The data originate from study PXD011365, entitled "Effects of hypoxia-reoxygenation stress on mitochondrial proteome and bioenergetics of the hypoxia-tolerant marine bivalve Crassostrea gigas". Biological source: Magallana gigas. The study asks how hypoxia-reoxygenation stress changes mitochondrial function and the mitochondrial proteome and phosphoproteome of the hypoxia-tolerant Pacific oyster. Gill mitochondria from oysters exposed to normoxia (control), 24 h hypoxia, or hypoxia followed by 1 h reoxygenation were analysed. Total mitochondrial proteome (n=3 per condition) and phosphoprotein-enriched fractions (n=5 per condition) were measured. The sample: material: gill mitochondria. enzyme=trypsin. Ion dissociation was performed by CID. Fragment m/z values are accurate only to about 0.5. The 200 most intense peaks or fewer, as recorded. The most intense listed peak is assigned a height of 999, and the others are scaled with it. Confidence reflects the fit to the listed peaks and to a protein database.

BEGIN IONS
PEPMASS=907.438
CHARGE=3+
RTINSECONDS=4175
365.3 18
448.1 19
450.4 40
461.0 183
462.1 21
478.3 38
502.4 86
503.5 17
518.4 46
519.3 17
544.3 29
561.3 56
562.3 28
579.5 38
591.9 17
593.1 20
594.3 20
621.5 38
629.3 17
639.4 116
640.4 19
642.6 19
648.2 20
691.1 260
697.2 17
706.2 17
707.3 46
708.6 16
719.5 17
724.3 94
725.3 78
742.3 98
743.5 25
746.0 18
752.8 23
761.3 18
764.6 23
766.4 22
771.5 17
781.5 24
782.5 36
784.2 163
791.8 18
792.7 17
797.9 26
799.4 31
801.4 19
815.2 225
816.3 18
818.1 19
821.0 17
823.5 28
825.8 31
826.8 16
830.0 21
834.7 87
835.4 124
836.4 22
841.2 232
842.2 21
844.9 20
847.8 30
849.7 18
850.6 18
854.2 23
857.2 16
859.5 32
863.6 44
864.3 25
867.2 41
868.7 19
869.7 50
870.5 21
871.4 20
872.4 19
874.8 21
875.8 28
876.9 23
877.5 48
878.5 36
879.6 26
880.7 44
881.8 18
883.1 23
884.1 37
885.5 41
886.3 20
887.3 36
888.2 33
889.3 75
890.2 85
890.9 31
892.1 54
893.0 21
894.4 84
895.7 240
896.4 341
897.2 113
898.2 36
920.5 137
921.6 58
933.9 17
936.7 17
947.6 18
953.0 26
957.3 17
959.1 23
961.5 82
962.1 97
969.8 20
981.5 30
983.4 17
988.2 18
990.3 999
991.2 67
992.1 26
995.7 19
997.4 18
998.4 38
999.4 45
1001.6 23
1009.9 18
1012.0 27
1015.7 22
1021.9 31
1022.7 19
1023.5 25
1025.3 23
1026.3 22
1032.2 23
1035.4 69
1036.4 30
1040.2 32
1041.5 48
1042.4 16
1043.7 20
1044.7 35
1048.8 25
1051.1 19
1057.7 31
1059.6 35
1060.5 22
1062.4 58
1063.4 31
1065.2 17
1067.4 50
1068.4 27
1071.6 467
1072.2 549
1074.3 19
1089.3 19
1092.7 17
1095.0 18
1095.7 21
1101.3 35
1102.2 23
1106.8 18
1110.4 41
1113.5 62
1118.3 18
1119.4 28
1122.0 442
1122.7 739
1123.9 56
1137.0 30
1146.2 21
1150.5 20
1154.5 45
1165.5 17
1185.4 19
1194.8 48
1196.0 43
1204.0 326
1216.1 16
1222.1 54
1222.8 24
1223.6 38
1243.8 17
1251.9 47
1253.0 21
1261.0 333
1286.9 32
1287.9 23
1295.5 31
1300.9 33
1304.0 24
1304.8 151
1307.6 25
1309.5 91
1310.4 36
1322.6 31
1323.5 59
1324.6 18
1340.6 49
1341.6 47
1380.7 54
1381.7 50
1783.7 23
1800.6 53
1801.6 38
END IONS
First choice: ISNYTYGIQNWPTFDPAIHPEEK
ID confidence: 0.99
Modified residues: none
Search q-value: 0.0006
Source protein: Heat shock 70 kDa protein 12B (A0A8W8L1B7)
Taxon: Magallana gigas
Measured neutral mass: 2719.292 Da
Residues whose order the peaks leave open: I1-S2, I8-Q9, P12-D15, A17-I18, P20-K23
Annotation:
* 461.0 = y8(2+) or y12(3+)
* 478.3 = b4
* 502.4 = y4
* 503.5 = y4 13C
* 639.4 = y5
* 640.4 = y5 13C
* 691.1 = y12(2+)
* 724.3 = b6-H2O
* 742.3 = b6
* 743.5 = b6 13C
* 784.2 = y13(2+)
* 799.4 = b7
* 823.5 = y7
* 834.7 = b14-H2O(2+) or y21-H2O(3+)
* 841.2 = y14(2+)
* 894.4 = b8-H2O
* 920.5 = y8
* 921.6 = y8 13C
* 961.5 = y16(2+)
* 990.3 = y17(2+)
* 1071.6 = y18(2+)
* 1122.0 = y19(2+)
* 1154.5 = b10
* 1204.0 = y20(2+)
* 1261.0 = y21(2+)
* 1340.6 = b11
* 1341.6 = b11 13C
* 1380.7 = y12
* 1381.7 = y12 13C